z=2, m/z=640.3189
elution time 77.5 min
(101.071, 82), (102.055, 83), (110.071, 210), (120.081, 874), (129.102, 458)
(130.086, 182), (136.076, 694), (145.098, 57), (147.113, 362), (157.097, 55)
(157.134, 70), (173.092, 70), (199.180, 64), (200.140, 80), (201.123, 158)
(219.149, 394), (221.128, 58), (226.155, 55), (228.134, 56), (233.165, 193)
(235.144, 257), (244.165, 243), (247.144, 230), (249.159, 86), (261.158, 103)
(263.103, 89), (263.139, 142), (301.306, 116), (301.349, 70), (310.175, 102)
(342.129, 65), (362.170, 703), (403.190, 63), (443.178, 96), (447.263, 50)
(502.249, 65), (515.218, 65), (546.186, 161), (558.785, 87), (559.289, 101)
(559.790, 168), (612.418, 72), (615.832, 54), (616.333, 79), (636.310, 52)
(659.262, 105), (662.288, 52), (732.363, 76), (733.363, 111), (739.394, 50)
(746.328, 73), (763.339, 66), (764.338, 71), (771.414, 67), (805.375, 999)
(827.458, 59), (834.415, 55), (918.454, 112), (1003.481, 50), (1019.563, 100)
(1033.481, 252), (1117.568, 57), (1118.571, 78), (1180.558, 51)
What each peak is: y1 +K at 147.113 | y7 at 805.375 | y7(2+) at 403.190 | y8 +I at 918.454 | y9 +D at 1033.481 | y10 +F at 1180.558 | b2 +VF at 247.144 | b3 +D at 362.170 | y1-18 at 129.102 | y1-17 at 130.086 | a2 at 219.149 | int FD at 263.103 | int PSEE at 443.178 | int PSEEC at 546.186 | Imm-E at 102.055 | Imm-F at 120.081
Top hit: VFDIPSEECIK
Reliability: high
Mods: none
Monoisotopic mass: 1278.6166 Da
Error: +5.2 ppm
Matched intensity: 51%
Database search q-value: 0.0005
Protein: Translation factor Guf1, mitochondrial (Guf1, Q8C3X4)
Position in protein: 195-205
Observed mass: 1278.623 Da

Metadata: Species: Mus musculus. Experimental condition: strain: C57BL/10J; extract: SDS lysate, MED FASP LysC and trypsin digest. Protein cleavage by trypsin. Fragmentation was carried out by HCD, with Q Exactive HF as the instrument.